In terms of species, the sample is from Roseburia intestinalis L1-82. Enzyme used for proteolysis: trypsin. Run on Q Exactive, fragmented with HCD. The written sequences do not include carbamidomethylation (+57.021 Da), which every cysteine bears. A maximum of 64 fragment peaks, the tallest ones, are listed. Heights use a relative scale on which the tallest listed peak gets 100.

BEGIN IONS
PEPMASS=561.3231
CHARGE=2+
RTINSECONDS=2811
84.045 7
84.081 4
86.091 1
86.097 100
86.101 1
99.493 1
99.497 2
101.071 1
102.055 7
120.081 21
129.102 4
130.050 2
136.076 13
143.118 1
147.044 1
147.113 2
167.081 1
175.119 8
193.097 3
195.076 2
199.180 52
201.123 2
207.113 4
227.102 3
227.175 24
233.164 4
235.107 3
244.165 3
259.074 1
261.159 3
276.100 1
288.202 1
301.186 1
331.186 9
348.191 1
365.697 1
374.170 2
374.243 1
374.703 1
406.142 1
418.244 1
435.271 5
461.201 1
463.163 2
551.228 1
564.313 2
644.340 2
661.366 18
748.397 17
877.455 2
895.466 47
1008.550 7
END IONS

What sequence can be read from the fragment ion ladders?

The precursor m/z of 561.3231 at charge 2+ translates to a neutral mass of 1120.632 Da.

Reading from the C-terminal end, the y series starts at water plus a proton (19.018):
y1 175.119: +156.101 = R
y2 288.202: +113.083 = L/I
y3 435.271: +147.069 = F
y4 564.313: +129.042 = E
y5 661.366: +97.053 = P
y6 748.397: +87.031 = S
y7 895.466: +147.069 = F
y8 1008.550: +113.084 = L/I
The gap from the last y ion to the whole peptide (MH+) is 113.09, which corresponds to L/I

The b series goes from the N-terminus, and its starting value is a proton (1.007):
b2 227.175: +226.168 = maybe L/I + L/I
b3 374.243: +147.068 = F

With a calculated mass of 1120.628 Da, ILFSPEFLR is the matched peptide. Caveat: nothing in these steps tells L from I.

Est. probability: 99%
Annotation: imm(E-H2O) 84.045, imm(L/I) 86.097, imm(E) 102.055, imm(F) 120.081, y1+ 175.119, a2+ 199.180, int. FS-CO 207.113, int. PE 227.102, b2+ 227.175, int. LF-CO 233.164, int. FS 235.107, int. LF 261.159, y2+ 288.202, y5++ 331.186, int. LFS 348.191, y6-H2O++ 365.697, int. PEF 374.170, b3+ 374.243, y6++ 374.703, y3-NH3+ 418.244, y3+ 435.271, int. FSPE 461.201, y4+ 564.313, y5-NH3+ 644.340, y5+ 661.366, y6+ 748.397, y7-H2O+ 877.455, y7+ 895.466, y8+ 1008.550